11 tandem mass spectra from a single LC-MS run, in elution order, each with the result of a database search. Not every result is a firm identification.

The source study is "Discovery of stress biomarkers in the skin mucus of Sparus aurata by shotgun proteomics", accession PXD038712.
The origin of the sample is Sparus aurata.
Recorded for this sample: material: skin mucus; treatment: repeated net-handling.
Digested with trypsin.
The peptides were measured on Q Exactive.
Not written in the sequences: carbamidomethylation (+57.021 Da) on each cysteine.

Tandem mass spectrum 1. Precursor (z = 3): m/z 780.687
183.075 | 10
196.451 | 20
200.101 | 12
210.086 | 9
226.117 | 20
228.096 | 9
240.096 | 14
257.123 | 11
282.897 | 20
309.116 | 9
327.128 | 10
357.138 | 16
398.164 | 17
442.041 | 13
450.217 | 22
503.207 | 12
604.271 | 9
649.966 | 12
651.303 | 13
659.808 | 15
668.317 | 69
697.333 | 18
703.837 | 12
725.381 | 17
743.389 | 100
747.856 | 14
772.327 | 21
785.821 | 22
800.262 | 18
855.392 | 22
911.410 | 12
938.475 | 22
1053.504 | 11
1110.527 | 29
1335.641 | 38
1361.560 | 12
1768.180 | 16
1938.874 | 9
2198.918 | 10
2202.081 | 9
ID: GTSEQQTDSAPQGDLQNQGNHK
Conf.: strong, 90%
Other possibilities: none found
Share of listed intensity explained: 38% | Bond coverage: 8 of 21 | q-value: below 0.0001
Explained peaks: 228.096 b3-H2O, 357.138 b4-H2O, 398.164 internal PQGD, 503.207 b5, 659.808 y12-NH3²⁺, 668.317 y12²⁺, 697.333 y6, 703.837 y13²⁺, 855.392 y16²⁺, 938.475 y8, 1053.504 y9, 1110.527 y10, 1335.641 y12

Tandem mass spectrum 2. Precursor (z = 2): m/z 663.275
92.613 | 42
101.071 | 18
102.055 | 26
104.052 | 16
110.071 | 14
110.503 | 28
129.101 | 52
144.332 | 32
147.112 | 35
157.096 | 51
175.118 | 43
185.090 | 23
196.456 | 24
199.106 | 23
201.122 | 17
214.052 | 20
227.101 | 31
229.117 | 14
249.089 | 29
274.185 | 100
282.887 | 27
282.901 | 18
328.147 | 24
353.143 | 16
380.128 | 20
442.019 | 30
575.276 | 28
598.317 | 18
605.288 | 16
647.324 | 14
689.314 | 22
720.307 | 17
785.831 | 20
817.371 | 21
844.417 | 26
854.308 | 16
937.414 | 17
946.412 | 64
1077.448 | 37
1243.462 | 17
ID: TM[+15.9949]MEQNGEDVR
Conf.: very strong, 99%
Other possibilities: none found
Share of listed intensity explained: 40% | Bond coverage: 7 of 10 | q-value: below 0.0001
Explained peaks: 101.071 Imm-Q, 102.055 Imm-E, 104.052 Imm-M, 175.118 y1, 185.090 b2-CH4SO, 249.089 b2, 274.185 y2, 380.128 b3, 575.276 y5, 689.314 y6, 817.371 y7, 946.412 y8, 1077.448 y9

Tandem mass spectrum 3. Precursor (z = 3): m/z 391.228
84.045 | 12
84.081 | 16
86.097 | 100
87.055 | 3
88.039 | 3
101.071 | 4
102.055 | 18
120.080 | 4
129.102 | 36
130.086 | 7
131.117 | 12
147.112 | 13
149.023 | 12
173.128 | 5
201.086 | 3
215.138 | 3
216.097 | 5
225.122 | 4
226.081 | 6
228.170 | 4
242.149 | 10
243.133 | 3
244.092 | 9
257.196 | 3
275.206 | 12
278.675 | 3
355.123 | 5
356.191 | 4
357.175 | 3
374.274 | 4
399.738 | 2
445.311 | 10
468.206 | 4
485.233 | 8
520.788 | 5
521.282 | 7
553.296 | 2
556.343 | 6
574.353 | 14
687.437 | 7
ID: IQDLQEKLGK
Conf.: strong, 90%
Other possibilities: IQDQLEKLGK [very weak, 10%]
Share of listed intensity explained: 76% | Bond coverage: 5 of 9 | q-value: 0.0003
Explained peaks (first sequence): 84.045 Imm-E-H2O, 84.081 Imm-K-NH3, 86.097 Imm-L/I, 88.039 Imm-D, 101.071 Imm-Q, 102.055 Imm-E, 129.102 y1-H2O, 130.086 y1-NH3, 147.112 y1, 216.097 internal QD-CO, 225.122 b2-NH3, 242.149 b2, 244.092 internal QD, 278.675 y5-H2O²⁺, 357.175 b3, 399.738 y7-NH3²⁺, 445.311 y4, 485.233 internal QDLQ, 520.788 y9-H2O²⁺, 521.282 y9-NH3²⁺, 556.343 y5-H2O, 574.353 y5

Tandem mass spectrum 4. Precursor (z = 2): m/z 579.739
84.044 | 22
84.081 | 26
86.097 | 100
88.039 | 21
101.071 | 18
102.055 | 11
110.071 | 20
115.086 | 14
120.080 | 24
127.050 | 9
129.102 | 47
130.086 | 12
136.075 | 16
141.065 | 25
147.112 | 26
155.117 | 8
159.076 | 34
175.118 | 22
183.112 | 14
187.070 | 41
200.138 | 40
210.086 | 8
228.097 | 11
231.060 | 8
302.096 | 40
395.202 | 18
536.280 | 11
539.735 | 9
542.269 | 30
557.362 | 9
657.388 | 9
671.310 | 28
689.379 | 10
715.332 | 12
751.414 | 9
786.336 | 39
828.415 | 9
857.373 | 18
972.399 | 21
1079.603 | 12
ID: ADDADEFGYR
Conf.: very strong, 99%
Other possibilities: none found
Share of listed intensity explained: 45% | Bond coverage: 7 of 9 | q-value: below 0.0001
Explained peaks: 84.044 Imm-E-H2O, 88.039 Imm-D, 102.055 Imm-E, 120.080 Imm-F, 136.075 Imm-Y, 159.076 a2, 175.118 y1, 187.070 b2, 302.096 b3, 395.202 y3, 542.269 y4, 671.310 y5, 786.336 y6, 857.373 y7, 972.399 y8

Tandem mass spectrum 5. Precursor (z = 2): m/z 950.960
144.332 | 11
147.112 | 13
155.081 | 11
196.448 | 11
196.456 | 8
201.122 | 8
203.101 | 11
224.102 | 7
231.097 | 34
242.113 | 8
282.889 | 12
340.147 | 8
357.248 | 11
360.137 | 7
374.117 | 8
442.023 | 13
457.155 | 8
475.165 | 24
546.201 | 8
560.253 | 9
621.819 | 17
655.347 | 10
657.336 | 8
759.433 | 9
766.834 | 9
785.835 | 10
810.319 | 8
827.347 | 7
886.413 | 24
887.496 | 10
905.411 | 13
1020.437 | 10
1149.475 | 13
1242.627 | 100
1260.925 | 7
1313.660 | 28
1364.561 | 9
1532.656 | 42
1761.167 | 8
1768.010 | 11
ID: TEEDIAPEEQTNQVAVK
Conf.: very strong, 99%
Other possibilities: none found
Share of listed intensity explained: 48% | Bond coverage: 8 of 16 | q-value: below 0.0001
Explained peaks: 147.112 y1, 203.101 a2, 231.097 b2, 360.137 b3, 374.117 internal EED, 457.155 b4-H2O, 475.165 b4, 621.819 y11²⁺, 657.336 y12²⁺, 759.433 y7, 887.496 y8, 1242.627 y11, 1313.660 y12

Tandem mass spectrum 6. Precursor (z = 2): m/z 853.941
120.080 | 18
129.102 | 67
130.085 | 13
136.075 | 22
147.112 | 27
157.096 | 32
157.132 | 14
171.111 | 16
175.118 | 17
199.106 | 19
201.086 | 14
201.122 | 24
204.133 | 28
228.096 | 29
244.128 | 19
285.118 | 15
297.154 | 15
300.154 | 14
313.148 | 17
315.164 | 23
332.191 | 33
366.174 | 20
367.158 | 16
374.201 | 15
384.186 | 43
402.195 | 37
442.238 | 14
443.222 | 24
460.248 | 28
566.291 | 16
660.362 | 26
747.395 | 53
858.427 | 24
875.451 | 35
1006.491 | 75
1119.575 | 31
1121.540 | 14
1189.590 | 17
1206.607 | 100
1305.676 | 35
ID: GVSSAVSLMQSSLQQGK
Conf.: very strong, 99%
Other possibilities: none found
Share of listed intensity explained: 78% | Bond coverage: 13 of 16 | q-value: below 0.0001
Explained peaks: 129.102 a2, 130.085 y1-NH3, 147.112 y1, 157.096 b2, 171.111 internal AV, 201.122 internal SL, 204.133 y2, 244.128 b3, 313.148 b4-H2O, 315.164 y3-NH3, 332.191 y3, 374.201 a5, 384.186 b5-H2O, 402.195 b5, 442.238 y4-H2O, 443.222 y4-NH3, 460.248 y4, 660.362 y6, 747.395 y7, 858.427 y8-NH3, 875.451 y8, 1006.491 y9, 1119.575 y10, 1189.590 y11-NH3, 1206.607 y11, 1305.676 y12

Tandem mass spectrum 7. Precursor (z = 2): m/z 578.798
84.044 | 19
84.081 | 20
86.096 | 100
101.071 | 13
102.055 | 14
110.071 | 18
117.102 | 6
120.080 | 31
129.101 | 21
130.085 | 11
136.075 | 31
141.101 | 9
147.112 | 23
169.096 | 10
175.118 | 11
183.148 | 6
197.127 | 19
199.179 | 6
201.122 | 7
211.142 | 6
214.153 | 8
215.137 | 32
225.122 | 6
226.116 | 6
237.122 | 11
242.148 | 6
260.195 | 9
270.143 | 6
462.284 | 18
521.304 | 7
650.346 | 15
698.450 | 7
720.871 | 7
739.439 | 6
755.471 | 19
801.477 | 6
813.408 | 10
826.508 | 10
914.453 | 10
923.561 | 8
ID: ELTYENFLK
Conf.: very strong, 99%
Other possibilities: none found
Share of listed intensity explained: 61% | Bond coverage: 6 of 8 | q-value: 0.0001
Explained peaks: 84.044 Imm-E-H2O, 84.081 Imm-K-NH3, 86.096 Imm-L/I, 102.055 a1, 120.080 Imm-F, 129.101 y1-H2O, 130.085 y1-NH3, 136.075 Imm-Y, 147.112 y1, 215.137 a2, 225.122 b2-H2O, 260.195 y2, 521.304 y4, 650.346 y5, 813.408 y6, 914.453 y7
Probably co-isolated: FSPAGPILSIR, charge 2, m/z 579.34; its peaks: 175.118 y1, 698.450 y6, 755.471 y7, 826.508 y8, 923.561 y9

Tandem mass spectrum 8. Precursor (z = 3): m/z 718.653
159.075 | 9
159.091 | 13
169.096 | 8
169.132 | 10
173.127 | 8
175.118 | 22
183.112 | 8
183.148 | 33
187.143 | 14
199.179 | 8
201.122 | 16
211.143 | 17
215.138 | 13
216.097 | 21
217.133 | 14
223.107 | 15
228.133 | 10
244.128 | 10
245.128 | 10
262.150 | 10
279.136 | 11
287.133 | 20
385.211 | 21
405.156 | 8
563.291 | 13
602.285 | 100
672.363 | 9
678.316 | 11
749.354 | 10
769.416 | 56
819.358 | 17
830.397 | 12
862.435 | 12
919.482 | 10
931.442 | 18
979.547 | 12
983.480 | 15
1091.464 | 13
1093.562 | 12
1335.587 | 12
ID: SQAAAENFPFCTIDPNESR
Conf.: very strong, 99%
Other possibilities: none found
Share of listed intensity explained: 38% | Bond coverage: 9 of 18 | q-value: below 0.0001
Explained peaks: 175.118 y1, 216.097 b2, 262.150 y2, 287.133 b3, 405.156 internal PFC, 602.285 y5, 819.358 b8, 830.397 y7, 931.442 y8, 1091.464 y9, 1335.587 y11

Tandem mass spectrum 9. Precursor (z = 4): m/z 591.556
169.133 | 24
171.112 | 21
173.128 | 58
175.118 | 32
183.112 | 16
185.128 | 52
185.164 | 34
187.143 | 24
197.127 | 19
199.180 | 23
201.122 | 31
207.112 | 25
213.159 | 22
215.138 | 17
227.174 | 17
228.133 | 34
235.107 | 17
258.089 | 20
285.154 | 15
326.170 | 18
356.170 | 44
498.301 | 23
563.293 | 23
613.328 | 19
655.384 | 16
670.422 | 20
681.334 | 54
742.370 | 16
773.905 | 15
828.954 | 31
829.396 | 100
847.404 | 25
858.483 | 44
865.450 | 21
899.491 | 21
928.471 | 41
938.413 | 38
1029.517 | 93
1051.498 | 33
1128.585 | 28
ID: ALAFHPVEPCLVTVSEDHTLK
Conf.: strong, 90%
Other possibilities: none found
Share of listed intensity explained: 37% | Bond coverage: 9 of 20 | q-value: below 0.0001
Explained peaks: 185.128 b2, 326.170 internal PVE, 356.170 internal AFH, 498.301 y4, 613.328 y5, 742.370 y6, 829.396 y7, 865.450 b8, 928.471 y8, 1029.517 y9, 1128.585 y10

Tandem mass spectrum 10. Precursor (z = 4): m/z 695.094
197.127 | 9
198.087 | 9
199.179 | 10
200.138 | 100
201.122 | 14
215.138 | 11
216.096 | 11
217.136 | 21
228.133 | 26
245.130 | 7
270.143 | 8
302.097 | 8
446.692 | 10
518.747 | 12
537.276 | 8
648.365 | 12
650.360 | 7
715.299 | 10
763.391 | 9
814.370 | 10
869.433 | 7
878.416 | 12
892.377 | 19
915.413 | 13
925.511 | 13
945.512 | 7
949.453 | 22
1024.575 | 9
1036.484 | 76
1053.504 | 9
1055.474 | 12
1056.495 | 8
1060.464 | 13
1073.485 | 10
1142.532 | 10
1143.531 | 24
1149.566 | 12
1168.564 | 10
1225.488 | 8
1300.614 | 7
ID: NIADDYIHVSATLNTISADDSTANKK
Conf.: strong, 90%
Other possibilities: none found
Share of listed intensity explained: 58% | Bond coverage: 8 of 25 | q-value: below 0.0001
Explained peaks: 197.127 internal TL-H2O, 198.087 internal NT-H2O, 200.138 a2, 201.122 internal IS, 215.138 internal TL, 216.096 internal NT, 228.133 b2, 302.097 internal ADD, 518.747 y10²⁺, 648.365 y6, 763.391 y7, 878.416 y8, 949.453 y9, 1036.484 y10, 1056.495 b20-H2O²⁺, 1149.566 y11, 1300.614 b12

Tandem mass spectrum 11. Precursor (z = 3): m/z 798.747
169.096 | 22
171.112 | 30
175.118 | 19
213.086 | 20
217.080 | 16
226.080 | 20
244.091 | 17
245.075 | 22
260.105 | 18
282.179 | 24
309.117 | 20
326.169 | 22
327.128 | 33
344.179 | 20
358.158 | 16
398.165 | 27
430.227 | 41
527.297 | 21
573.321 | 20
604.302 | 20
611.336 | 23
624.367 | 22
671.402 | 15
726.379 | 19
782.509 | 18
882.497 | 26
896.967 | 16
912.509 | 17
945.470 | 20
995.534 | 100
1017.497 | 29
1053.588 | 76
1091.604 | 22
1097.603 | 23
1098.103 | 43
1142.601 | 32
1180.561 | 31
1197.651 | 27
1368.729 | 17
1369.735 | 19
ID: VCDDAAPALLTDVPLGDLKPGEK
Conf.: weak, 60%
Other possibilities: other [weak, 40%]
Explained peaks: 260.105 b2, 430.227 y4, 527.297 y10²⁺, 671.402 y6, 1053.588 y10, 1368.729 y13, 1369.735 y13 iso1